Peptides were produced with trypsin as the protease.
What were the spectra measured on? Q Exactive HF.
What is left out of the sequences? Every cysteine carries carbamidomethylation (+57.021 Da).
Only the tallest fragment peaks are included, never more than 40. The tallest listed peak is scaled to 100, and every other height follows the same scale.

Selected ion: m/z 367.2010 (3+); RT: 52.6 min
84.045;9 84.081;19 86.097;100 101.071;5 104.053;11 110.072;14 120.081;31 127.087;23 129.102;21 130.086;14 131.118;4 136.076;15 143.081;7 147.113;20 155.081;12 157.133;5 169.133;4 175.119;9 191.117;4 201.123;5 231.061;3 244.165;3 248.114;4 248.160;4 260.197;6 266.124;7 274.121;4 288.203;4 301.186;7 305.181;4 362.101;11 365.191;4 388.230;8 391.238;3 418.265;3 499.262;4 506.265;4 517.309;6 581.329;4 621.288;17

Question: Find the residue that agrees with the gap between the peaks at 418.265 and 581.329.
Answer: Gap 163.064: tyrosine (Y), residue mass 163.063.

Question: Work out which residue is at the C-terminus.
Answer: Residue: lysine (K).

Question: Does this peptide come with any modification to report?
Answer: No reportable modification.

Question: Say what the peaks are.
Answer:
- y1, 147.113
- y3, 305.181
- y4, 418.265
- y5, 581.329
- b2, 155.081
- y1-H2O, 129.102
- y1-NH3, 130.086
- y2-NH3, 201.123
- a2, 127.087
- int(GAH), 266.124
- int(VGAH), 365.191
- Imm-K-NH3, 84.081
- Imm-L/I, 86.097
- Imm-H, 110.072
- Imm-Y, 136.076

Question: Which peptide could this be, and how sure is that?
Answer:
1. GPVGAHYLSAK | confident

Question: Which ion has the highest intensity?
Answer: The ion Imm-L/I gives the peak at m/z 86.097; it corresponds to the immonium ion of leucine or isoleucine.

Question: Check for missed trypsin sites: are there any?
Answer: No site was missed.

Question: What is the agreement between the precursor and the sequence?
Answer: Since the calculated m/z is 367.2013, the error works out to -0.9 ppm.